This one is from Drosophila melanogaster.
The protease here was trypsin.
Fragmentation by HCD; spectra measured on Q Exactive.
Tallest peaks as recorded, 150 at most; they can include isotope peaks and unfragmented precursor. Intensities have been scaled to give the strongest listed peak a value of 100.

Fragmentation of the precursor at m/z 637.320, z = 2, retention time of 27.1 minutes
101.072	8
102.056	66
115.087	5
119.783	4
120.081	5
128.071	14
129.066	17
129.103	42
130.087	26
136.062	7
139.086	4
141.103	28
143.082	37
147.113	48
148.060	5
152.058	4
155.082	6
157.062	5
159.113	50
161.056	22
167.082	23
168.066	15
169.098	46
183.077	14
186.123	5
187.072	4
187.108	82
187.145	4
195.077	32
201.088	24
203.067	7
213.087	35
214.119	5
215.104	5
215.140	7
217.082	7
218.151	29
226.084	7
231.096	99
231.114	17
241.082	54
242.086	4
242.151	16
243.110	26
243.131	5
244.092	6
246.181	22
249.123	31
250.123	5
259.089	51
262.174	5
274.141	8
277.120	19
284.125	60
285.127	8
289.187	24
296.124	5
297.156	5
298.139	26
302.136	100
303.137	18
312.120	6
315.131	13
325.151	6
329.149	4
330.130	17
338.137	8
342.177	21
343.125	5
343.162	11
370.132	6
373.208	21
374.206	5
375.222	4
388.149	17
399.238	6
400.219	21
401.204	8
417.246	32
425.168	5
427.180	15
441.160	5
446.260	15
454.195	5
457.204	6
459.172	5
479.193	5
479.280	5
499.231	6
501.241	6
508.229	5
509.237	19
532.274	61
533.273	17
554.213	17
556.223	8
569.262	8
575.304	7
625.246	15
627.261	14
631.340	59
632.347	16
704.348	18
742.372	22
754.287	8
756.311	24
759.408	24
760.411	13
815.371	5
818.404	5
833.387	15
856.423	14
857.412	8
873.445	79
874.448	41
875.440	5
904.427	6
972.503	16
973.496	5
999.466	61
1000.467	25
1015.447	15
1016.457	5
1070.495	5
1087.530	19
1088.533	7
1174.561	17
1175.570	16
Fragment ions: immonium Q at 101.072 | int AA-CO at 115.087 | y(1)-H2O+ at 129.103 | y(1)-NH3+ at 130.087 | int AA at 143.082 | y(1)+ at 147.113 | a(2)+ at 159.113 | b(2)-H2O+ at 169.098 | int VN-CO at 186.123 | b(2)+ at 187.108 | int SD at 203.067 | int VN at 214.119 | int DV at 215.104 | y(2)+ at 218.151 | int NQ at 243.110 | int DQ at 244.092 | a(3)+ at 274.141 | b(3)-H2O+ at 284.125 | b(3)-H2O+ 13C at 285.127 | y(3)+ at 289.187 | b(3)+ at 302.136 | b(3)+ 13C at 303.137 | int DQA at 315.131 | int DVN at 329.149 | int VNQ at 342.177 | int QVD at 343.162 | a(4)+ at 373.208 | y(4)-H2O+ at 399.238 | y(4)-NH3+ at 400.219 | b(4)+ at 401.204 | y(4)+ at 417.246 | int DVNQ at 457.204 | y(5)+ at 532.274 | y(5)+ 13C at 533.273 | y(6)+ at 631.340 | y(6)+ 13C at 632.347 | b(7)+ at 742.372 | y(7)+ at 759.408 | y(7)+ 13C at 760.411 | y(8)-NH3+ at 856.423 | b(8)+ at 857.412 | y(8)+ at 873.445 | y(8)+ 13C at 874.448 | y(9)+ at 972.503 | y(10)+ at 1087.530 | y(10)+ 13C at 1088.533 | y(11)+ at 1174.561 | y(11)+ 13C at 1175.570
Possible peptides:
- VSDVNQVDQAAK (99%)
Modifications: none | Chemical formula: C52H88N16O21 | Share of listed intensity explained: 51% | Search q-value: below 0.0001 | Organism: Drosophila melanogaster | Residues whose order the peaks leave open: none